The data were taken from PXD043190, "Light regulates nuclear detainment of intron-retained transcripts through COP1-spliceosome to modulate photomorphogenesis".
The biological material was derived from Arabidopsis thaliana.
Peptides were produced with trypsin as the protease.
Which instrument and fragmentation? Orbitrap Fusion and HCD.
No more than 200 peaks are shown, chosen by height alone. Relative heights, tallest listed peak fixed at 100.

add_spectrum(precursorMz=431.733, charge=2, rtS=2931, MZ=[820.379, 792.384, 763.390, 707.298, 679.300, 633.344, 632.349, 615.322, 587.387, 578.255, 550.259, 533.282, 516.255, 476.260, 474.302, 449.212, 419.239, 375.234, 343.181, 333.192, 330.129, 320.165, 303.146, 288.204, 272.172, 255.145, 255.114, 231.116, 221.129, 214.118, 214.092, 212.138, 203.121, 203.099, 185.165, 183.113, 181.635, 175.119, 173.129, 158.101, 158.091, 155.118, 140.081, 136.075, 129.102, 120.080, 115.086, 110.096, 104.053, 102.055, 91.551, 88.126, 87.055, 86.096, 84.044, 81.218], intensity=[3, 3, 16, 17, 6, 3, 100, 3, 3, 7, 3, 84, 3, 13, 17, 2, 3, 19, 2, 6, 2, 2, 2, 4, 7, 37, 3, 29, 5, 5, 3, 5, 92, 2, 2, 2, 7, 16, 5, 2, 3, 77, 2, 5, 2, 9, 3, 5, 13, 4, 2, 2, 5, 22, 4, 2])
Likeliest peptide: VMVGGFPR
Match probability: 99%
Modifications: none | Elemental formula: C39H63N11O9S | Theoretical neutral mass: 861.4531 Da | Peptide ends: one end was not made by the enzyme
Peaks accounted for: imm M at 104.053, imm F at 120.080, y1-NH3 at 158.091, y1 at 175.119, a2 at 203.121, int VGG at 214.118, b2 at 231.116, y2-NH3 at 255.145, y2 at 272.172, y3 at 419.239, y4 at 476.260, y5-NH3 at 516.255, y5 at 533.282, y6-NH3 at 615.322, y6 at 632.349, y7 at 763.390